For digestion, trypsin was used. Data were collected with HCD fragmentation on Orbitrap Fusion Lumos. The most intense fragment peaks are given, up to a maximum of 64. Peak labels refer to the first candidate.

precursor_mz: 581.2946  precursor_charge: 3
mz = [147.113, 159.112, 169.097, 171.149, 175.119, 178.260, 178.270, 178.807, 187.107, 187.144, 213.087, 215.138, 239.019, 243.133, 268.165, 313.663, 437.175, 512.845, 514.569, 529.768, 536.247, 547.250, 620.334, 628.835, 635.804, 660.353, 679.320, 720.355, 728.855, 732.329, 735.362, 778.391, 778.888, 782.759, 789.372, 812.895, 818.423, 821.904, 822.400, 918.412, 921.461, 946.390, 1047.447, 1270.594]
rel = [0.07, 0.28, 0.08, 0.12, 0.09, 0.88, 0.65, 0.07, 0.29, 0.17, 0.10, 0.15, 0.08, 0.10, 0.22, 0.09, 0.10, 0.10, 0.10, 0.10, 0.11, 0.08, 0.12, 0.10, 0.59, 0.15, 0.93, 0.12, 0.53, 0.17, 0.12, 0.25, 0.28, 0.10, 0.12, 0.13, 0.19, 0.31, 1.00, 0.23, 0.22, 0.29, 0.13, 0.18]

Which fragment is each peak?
{"a2": 159.112, "b2-H2O": 169.097, "y1": 175.119, "b2": 187.107, "int. PD": 213.087, "b3-H2O": 268.165, "int. SPDH": 437.175, "y10^2+": 529.768, "int. PDHVS": 536.247, "y6": 620.334, "y12^2+": 635.804, "y13^2+": 679.320, "y14^2+": 728.855, "y7": 735.362, "y15^2+": 778.391, "y15^2+ iso1": 778.888, "y16-H2O^2+": 812.895, "y16^2+": 821.904, "y8": 822.400, "y9": 921.461, "y12": 1270.594}

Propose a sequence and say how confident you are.
VSVVSPDHVSDSTVSAR
Match confidence: 0.99